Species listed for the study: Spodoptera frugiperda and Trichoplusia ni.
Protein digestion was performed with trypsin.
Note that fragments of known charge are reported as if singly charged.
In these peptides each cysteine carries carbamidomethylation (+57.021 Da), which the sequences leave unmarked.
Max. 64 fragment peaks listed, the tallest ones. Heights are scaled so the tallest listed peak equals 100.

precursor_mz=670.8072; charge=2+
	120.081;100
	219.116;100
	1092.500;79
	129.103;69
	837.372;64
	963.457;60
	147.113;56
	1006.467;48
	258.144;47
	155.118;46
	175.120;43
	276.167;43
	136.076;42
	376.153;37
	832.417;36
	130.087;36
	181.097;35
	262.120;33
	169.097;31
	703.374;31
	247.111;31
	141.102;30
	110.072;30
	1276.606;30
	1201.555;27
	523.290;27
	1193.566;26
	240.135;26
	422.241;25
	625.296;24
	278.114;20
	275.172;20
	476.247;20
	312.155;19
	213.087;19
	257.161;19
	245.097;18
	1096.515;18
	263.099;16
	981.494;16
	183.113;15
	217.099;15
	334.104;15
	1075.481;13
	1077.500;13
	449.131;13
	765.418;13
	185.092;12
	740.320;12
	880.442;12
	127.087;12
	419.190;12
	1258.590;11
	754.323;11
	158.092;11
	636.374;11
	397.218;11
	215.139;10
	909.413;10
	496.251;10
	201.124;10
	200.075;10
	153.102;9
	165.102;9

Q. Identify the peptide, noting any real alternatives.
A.
1. M[+15.9949]PDTDELTFQK | 0.99

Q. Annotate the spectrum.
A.
- 120.081: imm F
- 129.103: y1-H2O
- 130.087: y1-NH3
- 147.113: y1
- 181.097: b2-CH4SO
- 217.099: a2
- 245.097: b2
- 257.161: y2-H2O
- 258.144: y2-NH3
- 275.172: y2
- 422.241: y3
- 523.290: y4
- 636.374: y5
- 754.323: b7-CH4SO
- 765.418: y6
- 880.442: y7
- 981.494: y8
- 1096.515: y9
- 1193.566: y10

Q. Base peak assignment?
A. The peak at m/z 120.081 comes from imm F, that is, the immonium ion of phenylalanine.

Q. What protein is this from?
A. Ras GTPase-activating protein 1 (LOC118274279, A0A2H1VH02, Spodoptera frugiperda), residues 177 to 187; the same sequence is also encoded elsewhere (other genes: 1).

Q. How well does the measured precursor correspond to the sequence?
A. Theoretical m/z = 670.8056, thus error = +2.4 ppm.